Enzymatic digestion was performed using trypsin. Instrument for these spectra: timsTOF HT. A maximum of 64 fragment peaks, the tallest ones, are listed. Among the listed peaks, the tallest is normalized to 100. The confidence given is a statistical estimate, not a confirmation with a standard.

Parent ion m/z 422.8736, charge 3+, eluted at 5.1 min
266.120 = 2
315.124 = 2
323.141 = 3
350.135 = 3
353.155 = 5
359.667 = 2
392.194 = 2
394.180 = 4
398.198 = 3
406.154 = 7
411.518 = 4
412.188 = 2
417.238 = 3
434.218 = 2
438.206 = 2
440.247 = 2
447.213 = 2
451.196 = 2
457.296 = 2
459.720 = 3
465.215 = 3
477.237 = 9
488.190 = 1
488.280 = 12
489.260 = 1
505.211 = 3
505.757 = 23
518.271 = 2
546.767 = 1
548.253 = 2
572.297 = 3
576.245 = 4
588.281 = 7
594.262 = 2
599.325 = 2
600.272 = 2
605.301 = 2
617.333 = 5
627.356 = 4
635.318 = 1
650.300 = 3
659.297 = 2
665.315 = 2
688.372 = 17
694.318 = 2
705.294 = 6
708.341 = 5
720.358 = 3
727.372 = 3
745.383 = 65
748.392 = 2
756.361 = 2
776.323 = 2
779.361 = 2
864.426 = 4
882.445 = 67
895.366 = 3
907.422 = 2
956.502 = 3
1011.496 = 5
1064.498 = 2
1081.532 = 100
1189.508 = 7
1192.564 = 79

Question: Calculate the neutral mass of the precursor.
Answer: A neutral mass of 1265.599 Da follows from (m/z − 1.00728) × 3.

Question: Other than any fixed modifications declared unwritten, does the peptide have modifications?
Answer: No.

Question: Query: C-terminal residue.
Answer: R (arginine).

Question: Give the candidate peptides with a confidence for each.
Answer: GQAGAHGAEALER [very strong, 99%]

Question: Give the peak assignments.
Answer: 417.238 = y3, 477.237 = y9++, 488.280 = y4, 505.211 = b6-NH3, 505.757 = y10++, 546.767 = b12++, 599.325 = y5-H2O, 605.301 = y12++, 617.333 = y5, 650.300 = b8, 688.372 = y6, 727.372 = y7-H2O, 745.383 = y7, 864.426 = y8-H2O, 882.445 = y8, 1064.498 = y11-NH3, 1081.532 = y11, 1192.564 = y12-NH3

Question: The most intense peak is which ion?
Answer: For m/z 1081.532, the assignment is y11: the last 11 residues (AGAHGAEALER), charge 1+.

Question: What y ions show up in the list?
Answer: y3, y4, y5, y6, y7, y8, y9, y10, y11 and y12.

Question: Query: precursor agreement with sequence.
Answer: Compared with the calculated m/z (422.8777), the error amounts to -9.7 ppm.